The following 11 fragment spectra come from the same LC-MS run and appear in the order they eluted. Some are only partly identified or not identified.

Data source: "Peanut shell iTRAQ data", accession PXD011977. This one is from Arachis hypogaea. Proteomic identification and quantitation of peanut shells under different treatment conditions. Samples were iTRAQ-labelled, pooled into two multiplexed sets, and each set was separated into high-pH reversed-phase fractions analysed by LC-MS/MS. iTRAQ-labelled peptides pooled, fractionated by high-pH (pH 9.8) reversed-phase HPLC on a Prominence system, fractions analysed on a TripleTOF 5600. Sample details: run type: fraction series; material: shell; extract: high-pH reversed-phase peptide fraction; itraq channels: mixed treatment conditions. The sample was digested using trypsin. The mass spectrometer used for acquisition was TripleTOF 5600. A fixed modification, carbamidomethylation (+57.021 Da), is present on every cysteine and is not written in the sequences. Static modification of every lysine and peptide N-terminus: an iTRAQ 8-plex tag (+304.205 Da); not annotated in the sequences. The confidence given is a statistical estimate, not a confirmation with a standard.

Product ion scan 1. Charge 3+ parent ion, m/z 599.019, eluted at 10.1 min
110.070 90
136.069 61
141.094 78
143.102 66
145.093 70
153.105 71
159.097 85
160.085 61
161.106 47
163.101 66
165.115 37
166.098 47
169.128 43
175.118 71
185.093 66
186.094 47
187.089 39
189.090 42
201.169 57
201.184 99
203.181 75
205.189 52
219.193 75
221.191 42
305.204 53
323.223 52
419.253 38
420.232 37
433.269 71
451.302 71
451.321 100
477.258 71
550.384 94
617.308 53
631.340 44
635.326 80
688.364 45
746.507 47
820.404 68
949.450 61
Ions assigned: y1 = 451.321, y2 = 550.384, y4 = 746.507, b2 = 477.258, b4 = 635.326, b6 = 820.404, b7 = 949.450, b4-H2O = 617.308, b5-H2O = 688.364
Interpretation: GDASANEVPVVK via the M+1 peak
Match probability: 0.99
Competing matches: none in contention
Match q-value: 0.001

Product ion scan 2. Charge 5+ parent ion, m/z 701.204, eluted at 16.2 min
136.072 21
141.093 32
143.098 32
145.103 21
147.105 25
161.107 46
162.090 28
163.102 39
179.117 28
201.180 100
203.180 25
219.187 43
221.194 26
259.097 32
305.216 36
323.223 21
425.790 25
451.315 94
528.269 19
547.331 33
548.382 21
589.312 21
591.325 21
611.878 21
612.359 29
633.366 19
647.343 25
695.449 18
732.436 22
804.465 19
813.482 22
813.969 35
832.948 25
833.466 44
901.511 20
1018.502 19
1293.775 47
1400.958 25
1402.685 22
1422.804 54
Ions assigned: y1 = 451.315, y10²⁺ = 813.482, b5²⁺ = 611.878, b6 = 1293.775, b7 = 1422.804, b9²⁺ = 832.948, y10-H2O²⁺ = 804.465, tag ion = 305.216
Interpretation: KLDQEAEQNVIN[+0.9840]GVADGEVKK
Match probability: 0.45
Competing matches: none in contention

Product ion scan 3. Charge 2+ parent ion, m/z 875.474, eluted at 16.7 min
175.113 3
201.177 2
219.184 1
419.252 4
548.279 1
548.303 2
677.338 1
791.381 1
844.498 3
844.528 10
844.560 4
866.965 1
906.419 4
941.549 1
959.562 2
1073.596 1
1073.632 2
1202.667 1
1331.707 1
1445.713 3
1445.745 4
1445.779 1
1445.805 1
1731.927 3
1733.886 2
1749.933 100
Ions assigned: y8 = 844.528, y9 = 959.562, y11 = 1073.596, b1 = 419.252, b2 = 548.303, b3 = 677.338, b5 = 791.381, b6 = 906.419, y9-H2O = 941.549, b12-NH3 = 1445.713, parent-NH3²⁺ = 866.965, parent = 1749.933
Interpretation: NEEGGN[+0.9840]SVATVVLR
Match probability: 0.85
Competing matches: none in contention
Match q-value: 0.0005
From protein: CCT-theta (Ahy_A10g046958, A0A445B155)
Protein positions: 369-382
Species: Arachis hypogaea

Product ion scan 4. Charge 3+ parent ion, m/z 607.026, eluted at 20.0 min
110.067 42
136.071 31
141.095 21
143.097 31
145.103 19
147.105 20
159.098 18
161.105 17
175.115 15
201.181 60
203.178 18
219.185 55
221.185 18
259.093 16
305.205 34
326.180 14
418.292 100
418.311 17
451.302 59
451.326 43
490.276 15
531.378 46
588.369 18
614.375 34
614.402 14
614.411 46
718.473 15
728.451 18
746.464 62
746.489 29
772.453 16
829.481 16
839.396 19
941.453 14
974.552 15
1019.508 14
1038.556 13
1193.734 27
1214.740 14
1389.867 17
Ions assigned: y1 = 451.326, y2 = 614.375, y4 = 772.453, y5 = 829.481, b1 = 418.292, b2 = 531.378, b4 = 746.464, b3-H2O = 614.411, b4-H2O = 728.451, a4 = 718.473
Interpretation: ILTNVGSGGTYK via the M+1 peak
Match probability: 0.99
Competing matches: none in contention
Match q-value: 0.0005

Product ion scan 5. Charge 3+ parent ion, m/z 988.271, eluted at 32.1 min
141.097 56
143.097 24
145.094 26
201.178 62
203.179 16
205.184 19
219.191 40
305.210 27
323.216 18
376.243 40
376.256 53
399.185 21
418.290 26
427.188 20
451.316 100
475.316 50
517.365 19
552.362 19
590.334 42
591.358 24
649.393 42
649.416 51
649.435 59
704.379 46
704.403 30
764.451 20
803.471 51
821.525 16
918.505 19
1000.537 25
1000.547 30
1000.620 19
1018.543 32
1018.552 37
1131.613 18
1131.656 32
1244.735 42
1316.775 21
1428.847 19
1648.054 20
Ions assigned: y1 = 451.316, y2 = 552.362, y3 = 649.416, y4 = 764.451, y10 = 1648.054, b1 = 376.256, b2 = 475.316, b3 = 590.334, b4 = 704.379, b5 = 803.471, b7 = 1018.543, b8 = 1131.613, b9 = 1244.735, b7-H2O = 1000.537, tag ion = 305.210
Interpretation: AVN[+0.9840]NVNTIIAPALIGKDPTK
Match probability: 0.90
Competing matches: AVNN[+0.9840]VNTIIAPALIGKDPTK - 0.10
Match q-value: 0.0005

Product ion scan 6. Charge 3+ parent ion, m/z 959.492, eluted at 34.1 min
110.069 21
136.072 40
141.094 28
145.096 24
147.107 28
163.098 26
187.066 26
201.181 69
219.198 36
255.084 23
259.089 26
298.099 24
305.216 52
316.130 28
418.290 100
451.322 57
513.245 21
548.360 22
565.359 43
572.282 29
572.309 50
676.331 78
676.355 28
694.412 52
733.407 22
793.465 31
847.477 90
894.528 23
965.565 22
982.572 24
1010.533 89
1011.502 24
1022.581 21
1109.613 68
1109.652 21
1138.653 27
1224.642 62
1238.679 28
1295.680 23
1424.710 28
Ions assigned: y1 = 451.322, y2 = 565.359, y3 = 694.412, y4 = 793.465, y5 = 894.528, y6 = 965.565, y7 = 1022.581, y9 = 1224.642, b1 = 418.290, b3 = 733.407, b4 = 847.477, b5 = 1010.533, b6 = 1109.613, b8 = 1295.680, b9 = 1424.710, internal WE = 316.130, tag ion = 305.216
Interpretation: IWENYVEGEEVSN[+0.9840]GATVENK
Match probability: 0.90
Competing matches: none in contention

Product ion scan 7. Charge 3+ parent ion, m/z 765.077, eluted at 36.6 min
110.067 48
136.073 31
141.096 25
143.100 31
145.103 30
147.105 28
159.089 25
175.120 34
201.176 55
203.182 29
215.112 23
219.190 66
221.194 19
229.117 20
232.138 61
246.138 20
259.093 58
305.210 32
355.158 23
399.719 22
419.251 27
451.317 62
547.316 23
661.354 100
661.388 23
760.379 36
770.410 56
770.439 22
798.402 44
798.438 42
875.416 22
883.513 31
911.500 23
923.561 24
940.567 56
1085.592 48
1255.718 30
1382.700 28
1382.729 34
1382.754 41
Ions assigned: y1 = 175.120, y2 = 232.138, y6 = 760.379, y7 = 875.416, y12 = 1382.700, b1 = 419.251, b2 = 547.316, b3 = 661.354, b4 = 798.402, b4²⁺ = 399.719, b5 = 911.500, y2-NH3 = 215.112, imm(W) = 159.089, tag ion = 305.210
Interpretation: NQNHLPPTLVDLNWN[+0.9840]GR
Match probability: 0.98
Competing matches: none in contention

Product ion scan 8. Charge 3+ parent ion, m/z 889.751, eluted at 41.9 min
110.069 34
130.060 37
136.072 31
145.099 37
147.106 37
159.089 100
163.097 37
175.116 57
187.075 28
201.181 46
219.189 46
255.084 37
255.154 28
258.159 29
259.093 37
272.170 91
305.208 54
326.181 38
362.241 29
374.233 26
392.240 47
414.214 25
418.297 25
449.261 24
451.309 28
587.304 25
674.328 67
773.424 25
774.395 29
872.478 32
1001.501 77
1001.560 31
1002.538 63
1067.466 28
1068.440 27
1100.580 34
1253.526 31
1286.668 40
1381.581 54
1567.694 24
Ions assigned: y1 = 175.116, y2 = 272.170, y4 = 587.304, y5 = 674.328, y7 = 872.478, y8 = 1001.501, y9 = 1100.580, y10 = 1286.668, b1 = 392.240, b2 = 449.261, b10 = 1253.526, b11 = 1381.581, internal QWV = 414.214, imm(W) = 159.089
Interpretation: SGGSEDDN[+0.9840]GEQWVEVVSWEPR
Match probability: 0.85
Competing matches: none in contention
From protein: procollagen-proline 4-dioxygenase (Ahy_Scaffold1g107160, A0A444WUM2)
Protein positions: 67-87
Species: Arachis hypogaea

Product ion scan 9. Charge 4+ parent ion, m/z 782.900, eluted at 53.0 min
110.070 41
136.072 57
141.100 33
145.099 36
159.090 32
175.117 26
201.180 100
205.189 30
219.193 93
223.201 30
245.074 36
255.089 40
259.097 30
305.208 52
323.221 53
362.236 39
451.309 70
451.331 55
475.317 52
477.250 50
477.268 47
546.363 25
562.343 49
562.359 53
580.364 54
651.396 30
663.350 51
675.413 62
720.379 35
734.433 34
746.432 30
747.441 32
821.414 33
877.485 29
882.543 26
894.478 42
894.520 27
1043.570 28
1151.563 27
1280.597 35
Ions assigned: y2 = 580.364, y3 = 651.396, y5 = 894.478, b1 = 362.236, b2 = 477.268, b3 = 663.350, b4 = 720.379, b5 = 821.414, b9 = 1280.597, y2-H2O = 562.343, imm(W) = 159.090
Interpretation: GN[+0.9840]WGTQSDEIAQVTDEVVNEAEK
Match probability: 0.90
Competing matches: none in contention
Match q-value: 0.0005

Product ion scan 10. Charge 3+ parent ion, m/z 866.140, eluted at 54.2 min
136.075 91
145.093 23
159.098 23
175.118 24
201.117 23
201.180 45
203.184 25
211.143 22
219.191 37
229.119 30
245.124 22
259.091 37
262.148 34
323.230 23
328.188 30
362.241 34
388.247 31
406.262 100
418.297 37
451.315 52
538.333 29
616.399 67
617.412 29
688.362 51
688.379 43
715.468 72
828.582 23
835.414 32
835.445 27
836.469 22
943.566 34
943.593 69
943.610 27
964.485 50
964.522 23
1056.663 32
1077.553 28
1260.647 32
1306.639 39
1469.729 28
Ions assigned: y1 = 175.118, y2 = 262.148, y6 = 688.362, y7 = 835.445, y8 = 964.485, y9 = 1077.553, y11 = 1306.639, b1 = 406.262, b3 = 616.399, b4 = 715.468, b6 = 943.566, b7 = 1056.663, y2-NH3 = 245.124, internal PI = 211.143, internal LD = 229.119, internal VLD = 328.188, imm(Y) = 136.075
Interpretation: TPIVLDLAYNN[+0.9840]IEFPSLESR
Match probability: 0.40
Competing matches: TPIVLDLAYN[+0.9840]NIEFPSLESR - 0.35; TPIVLDLAYNNIEFPSLESR via the M+1 peak - 0.10

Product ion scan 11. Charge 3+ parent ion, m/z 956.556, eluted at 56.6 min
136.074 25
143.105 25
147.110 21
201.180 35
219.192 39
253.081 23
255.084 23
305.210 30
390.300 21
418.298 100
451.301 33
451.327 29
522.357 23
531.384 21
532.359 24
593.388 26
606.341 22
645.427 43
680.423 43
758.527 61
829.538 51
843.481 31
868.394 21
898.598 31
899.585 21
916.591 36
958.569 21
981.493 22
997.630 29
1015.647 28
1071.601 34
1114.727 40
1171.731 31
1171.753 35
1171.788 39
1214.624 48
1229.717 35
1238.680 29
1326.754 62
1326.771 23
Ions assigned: y1 = 451.327, y2 = 522.357, y3 = 593.388, y4 = 680.423, y5 = 843.481, y9 = 1214.624, b1 = 418.298, b2 = 531.384, b3 = 645.427, b5 = 829.538, b6 = 916.591, b7 = 1015.647, b8 = 1114.727, b9 = 1171.731, b7-H2O = 997.630, a1 = 390.300, imm(Y) = 136.074
Interpretation: IINIASVVGLVGNVGQAN[+0.9840]YSAAK
Match probability: 0.70
Competing matches: IINIASVVGLVGNVGQ[+0.9840]ANYSAAK - 0.20